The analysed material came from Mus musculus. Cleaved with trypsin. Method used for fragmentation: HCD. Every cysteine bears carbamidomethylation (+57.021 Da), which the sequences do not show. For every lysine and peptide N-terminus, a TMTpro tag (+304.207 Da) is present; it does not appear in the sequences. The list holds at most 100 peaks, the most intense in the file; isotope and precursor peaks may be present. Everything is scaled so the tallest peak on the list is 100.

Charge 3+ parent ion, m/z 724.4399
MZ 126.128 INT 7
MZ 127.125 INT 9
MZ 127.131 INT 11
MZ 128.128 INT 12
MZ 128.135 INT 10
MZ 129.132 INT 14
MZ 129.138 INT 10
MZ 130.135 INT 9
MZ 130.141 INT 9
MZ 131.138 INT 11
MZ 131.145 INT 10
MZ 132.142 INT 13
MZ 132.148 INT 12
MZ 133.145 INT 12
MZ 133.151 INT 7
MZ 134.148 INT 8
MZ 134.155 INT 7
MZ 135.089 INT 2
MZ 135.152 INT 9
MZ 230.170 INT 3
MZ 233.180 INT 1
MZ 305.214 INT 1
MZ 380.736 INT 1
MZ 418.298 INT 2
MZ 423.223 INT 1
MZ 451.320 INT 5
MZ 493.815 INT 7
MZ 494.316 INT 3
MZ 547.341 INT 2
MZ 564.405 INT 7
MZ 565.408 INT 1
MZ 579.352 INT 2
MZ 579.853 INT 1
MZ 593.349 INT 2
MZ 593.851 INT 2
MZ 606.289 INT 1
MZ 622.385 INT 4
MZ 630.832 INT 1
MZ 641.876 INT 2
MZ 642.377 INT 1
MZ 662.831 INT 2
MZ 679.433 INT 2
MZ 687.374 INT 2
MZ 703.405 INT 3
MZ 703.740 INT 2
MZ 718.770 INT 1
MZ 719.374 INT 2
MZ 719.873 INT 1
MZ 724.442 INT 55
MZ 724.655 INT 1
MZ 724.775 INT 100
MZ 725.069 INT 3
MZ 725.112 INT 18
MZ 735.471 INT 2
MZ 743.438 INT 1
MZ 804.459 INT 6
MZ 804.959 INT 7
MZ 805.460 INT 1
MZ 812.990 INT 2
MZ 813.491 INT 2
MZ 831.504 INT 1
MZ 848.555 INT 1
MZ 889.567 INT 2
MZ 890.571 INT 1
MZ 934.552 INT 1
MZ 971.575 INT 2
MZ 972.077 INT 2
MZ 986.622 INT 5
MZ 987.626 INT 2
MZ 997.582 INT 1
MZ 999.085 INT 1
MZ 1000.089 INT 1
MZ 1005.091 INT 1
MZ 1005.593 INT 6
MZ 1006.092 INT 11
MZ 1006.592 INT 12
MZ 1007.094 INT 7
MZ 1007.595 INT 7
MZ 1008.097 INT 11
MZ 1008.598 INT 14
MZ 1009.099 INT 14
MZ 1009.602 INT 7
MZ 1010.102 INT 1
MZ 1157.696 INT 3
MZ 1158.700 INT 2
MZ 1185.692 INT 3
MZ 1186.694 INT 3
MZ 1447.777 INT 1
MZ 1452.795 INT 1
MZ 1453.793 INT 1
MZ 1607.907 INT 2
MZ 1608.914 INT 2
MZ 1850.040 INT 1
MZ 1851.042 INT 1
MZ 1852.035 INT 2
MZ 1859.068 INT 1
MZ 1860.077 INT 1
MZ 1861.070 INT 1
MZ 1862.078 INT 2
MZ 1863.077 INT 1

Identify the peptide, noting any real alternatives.
IEGRPGASLPPLN(+0.98)LK
Estimated confidence: near certain
Not ruled out: n/a

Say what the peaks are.
451.320 (y1), 564.405 (y2), 679.433 (y3), 889.567 (y5), 986.622 (y6), 493.815 (y6(2+)), 812.990 (y13(2+)), 418.298 (b1), 547.341 (b2), 380.736 (b4(2+)), 1185.692 (b9), 593.349 (b9(2+)), 641.876 (b10(2+)), 1607.907 (b13), 804.459 (b13(2+)), 743.438 (b4-17), 1157.696 (a9), 724.442 (prec(3+)), 423.223 (PPLN(+0.98) internal), 305.214 (tag ion), 126.128 (reporter ion), 127.125 (reporter ion), 127.131 (reporter ion), 128.128 (reporter ion), 128.135 (reporter ion), 129.132 (reporter ion), 129.138 (reporter ion), 130.135 (reporter ion), 130.141 (reporter ion), 131.138 (reporter ion), 131.145 (reporter ion), 132.142 (reporter ion), 132.148 (reporter ion), 133.145 (reporter ion), 133.151 (reporter ion), 134.148 (reporter ion), 134.155 (reporter ion), 135.152 (reporter ion), 494.316 (y6(2+) iso1), 565.408 (y2 iso1), 593.851 (b9(2+) iso1), 642.377 (b10(2+) iso1), 724.775 (prec(3+) iso1), 725.112 (prec(3+) iso2), 804.959 (b13(2+) iso1), 805.460 (b13(2+) iso2), 813.491 (y13(2+) iso1), 890.571 (y5 iso1), 987.626 (y6 iso1), 1158.700 (a9 iso1), 1186.694 (b9 iso1), 1608.914 (b13 iso1)

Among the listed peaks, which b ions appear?
b1, b2, b4, b9, b10 and b13.